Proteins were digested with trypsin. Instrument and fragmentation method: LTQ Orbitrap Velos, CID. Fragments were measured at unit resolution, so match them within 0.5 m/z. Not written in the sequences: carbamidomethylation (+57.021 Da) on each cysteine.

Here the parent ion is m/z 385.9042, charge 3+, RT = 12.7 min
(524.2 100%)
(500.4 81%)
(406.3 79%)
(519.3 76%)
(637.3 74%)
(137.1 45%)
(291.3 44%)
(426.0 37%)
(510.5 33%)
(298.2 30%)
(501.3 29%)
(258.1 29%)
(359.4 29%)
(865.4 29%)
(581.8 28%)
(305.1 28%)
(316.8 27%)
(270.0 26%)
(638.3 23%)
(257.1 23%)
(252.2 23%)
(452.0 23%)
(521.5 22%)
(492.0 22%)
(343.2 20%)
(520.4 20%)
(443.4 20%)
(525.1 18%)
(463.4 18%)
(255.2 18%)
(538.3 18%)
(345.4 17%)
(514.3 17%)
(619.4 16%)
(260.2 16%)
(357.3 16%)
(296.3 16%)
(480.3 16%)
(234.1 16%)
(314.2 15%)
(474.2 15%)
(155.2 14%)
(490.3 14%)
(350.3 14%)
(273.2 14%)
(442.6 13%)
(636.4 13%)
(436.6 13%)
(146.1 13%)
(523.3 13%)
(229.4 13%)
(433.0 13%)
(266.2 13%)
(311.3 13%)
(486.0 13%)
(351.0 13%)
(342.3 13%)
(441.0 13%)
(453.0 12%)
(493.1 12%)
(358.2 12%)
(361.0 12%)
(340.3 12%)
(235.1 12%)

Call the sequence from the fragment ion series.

At charge 3+, a precursor m/z of 385.9042 gives a neutral mass of 1154.691 Da.

y ladder from the C-terminus, baseline water + proton = 19.018:
y 155.2: +136.2 = an open gap
y 291.3: +136.1 = an open gap
y 406.3: +115.0 = D
y 519.3: +113.0 = L/I
From the end of the y ladder to the whole peptide (MH+): 636.4 = an open gap

Reading the b ions from the N-terminus, with a proton (1.007) as the start:
b2 266.2: +265.2 = perhaps H + K/Q (order unknown)
b4 524.2: +258.0 = perhaps E + E
b5 637.3: +113.1 = L/I
b7 865.4: +228.1 = perhaps D + L/I, or E + V, or M + P, or N + N (order unknown)
Final b -> MH+ less water: 272.3 = an open gap

These singly charged ions give only part of the sequence: {265.2}{258.0}LLD{136.1}{136.2}. Any L could be I.

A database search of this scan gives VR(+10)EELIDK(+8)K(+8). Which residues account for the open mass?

- VR(+10): calculated 265.178, observed 265.2
- EE: calculated 258.085, observed 258.0
- K(+8): calculated 136.109, observed 136.1
- K(+8): calculated 136.109, observed 136.2
Whole peptide: calculated 1154.687 Da, measured 1154.691.

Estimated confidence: 0.99
Fragment matches: y1-18 (137.1), y1 (155.2), y4^2 (260.2), b2 (266.2), y2-18 (273.2), y2 (291.3), y5^2 (316.8), y3 (406.3), y4 (519.3), y4 iso1 (520.4), b4 (524.2), b4 iso1 (525.1), b5-18 (619.4), b5 (637.3), b5 iso1 (638.3), b7 (865.4)